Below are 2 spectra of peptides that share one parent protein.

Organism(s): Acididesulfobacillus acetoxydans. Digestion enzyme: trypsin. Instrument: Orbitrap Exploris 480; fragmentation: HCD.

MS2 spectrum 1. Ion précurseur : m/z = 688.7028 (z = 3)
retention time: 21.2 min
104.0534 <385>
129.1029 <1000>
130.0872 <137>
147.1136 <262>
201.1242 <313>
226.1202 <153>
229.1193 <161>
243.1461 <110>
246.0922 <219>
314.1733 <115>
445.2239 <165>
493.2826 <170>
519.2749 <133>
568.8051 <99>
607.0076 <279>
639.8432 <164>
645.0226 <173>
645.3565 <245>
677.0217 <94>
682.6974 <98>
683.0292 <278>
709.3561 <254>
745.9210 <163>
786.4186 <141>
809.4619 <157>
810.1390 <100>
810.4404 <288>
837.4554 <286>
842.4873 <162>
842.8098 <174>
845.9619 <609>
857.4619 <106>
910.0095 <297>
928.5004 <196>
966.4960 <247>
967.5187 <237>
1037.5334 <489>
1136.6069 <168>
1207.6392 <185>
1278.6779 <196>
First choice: MNKAELVAAVAEKTDMSKK (confident)
Ion assignments: 104.05 [M immonium]; 129.10 [y1-H2O]; 130.09 [y1-NH3]; 147.11 [y1]; 243.15 [internal NK]; 246.09 [b2]; 314.17 [internal AEL]; 445.22 [b4]; 493.28 [y4]; 519.27 [y9 2+]; 568.81 [y10 2+]; 607.01 [y17 3+]; 639.84 [y12 2+]; 645.02 [y18 3+]; 645.36 [y18 3+ isotope]; 682.70 [precursor-H2O 3+]; 683.03 [precursor-NH3 3+]; 709.36 [y6]; 745.92 [y14 2+]; 786.42 [b7]; 810.44 [y15 2+]; 837.46 [y7]; 845.96 [y16 2+]; 857.46 [b8]; 910.01 [y17 2+]; 928.50 [b9]; 966.50 [y8]; 1037.53 [y9]; 1136.61 [y10]; 1207.64 [y11]; 1278.68 [y12]

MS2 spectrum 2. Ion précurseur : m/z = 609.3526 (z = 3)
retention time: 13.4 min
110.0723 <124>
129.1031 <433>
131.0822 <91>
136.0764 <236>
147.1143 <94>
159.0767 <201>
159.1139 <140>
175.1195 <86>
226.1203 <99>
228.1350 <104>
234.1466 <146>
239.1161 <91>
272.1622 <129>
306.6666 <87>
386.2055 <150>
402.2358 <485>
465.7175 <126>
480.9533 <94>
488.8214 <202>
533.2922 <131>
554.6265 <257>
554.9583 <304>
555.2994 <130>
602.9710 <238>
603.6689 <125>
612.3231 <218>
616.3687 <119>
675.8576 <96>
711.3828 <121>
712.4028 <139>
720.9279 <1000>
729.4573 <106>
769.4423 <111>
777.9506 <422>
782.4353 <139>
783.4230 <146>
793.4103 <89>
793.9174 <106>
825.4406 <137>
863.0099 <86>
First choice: TGLNPQTKEKITIPASK (confident)
Ion assignments: 129.10 [y1-H2O]; 131.08 [a2]; 147.11 [y1]; 159.08 [b2]; 226.12 [internal PQ]; 228.14 [internal LN]; 234.15 [y2]; 272.16 [b3]; 386.21 [b4]; 402.24 [y4]; 616.37 [y6]; 712.40 [internal PQTKEK]; 720.93 [y13 2+]; 729.46 [y7]; 769.44 [y14-NH3 2+]; 777.95 [y14 2+]; 863.01 [y16 2+]

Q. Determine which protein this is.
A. Bacterial DNA-binding protein (DEACI_0534, A0A8S0X396).

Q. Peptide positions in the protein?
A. MNKAELVAAVAEKTDMSKK (1-19), TGLNPQTKEKITIPASK (59-75).

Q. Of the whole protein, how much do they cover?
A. 36 of 91 residues; coverage 40%.